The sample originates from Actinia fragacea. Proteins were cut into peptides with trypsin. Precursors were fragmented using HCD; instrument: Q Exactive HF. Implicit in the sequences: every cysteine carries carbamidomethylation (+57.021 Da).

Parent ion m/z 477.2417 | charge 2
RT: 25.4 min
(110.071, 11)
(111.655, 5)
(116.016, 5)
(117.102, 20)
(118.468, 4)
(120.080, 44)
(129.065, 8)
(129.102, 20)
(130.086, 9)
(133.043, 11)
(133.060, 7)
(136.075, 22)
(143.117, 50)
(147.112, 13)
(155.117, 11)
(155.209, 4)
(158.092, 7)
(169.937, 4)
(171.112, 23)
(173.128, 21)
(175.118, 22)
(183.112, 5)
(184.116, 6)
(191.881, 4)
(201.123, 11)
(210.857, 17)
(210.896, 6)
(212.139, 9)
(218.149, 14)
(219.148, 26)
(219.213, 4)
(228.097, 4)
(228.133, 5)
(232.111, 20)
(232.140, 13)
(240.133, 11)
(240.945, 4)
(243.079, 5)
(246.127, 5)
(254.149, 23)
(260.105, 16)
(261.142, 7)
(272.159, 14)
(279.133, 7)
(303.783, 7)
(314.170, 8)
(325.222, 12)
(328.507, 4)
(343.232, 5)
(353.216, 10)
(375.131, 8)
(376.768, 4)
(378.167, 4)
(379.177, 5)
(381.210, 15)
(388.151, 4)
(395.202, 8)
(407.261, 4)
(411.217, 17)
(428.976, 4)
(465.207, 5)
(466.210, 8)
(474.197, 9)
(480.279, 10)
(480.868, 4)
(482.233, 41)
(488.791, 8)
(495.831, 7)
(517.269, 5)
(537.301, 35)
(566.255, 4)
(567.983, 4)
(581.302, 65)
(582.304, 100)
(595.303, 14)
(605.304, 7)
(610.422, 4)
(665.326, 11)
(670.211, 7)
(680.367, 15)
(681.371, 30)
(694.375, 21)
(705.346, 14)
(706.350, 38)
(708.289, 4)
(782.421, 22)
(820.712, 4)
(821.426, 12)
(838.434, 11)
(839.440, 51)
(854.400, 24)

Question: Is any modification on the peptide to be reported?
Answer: No reportable modification.

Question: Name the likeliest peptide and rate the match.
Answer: VCVDVYAK (85%)

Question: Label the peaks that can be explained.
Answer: 147.112 -> y1; 218.149 -> y2; 381.210 -> y3; 480.279 -> y4; 595.303 -> y5; 694.375 -> y6; 854.400 -> y7; 260.105 -> b2; 474.197 -> b4; 129.102 -> y1-H2O; 130.086 -> y1-NH3; 201.123 -> y2-NH3; 232.111 -> a2; 133.043 -> immonium C(cam); 136.075 -> immonium Y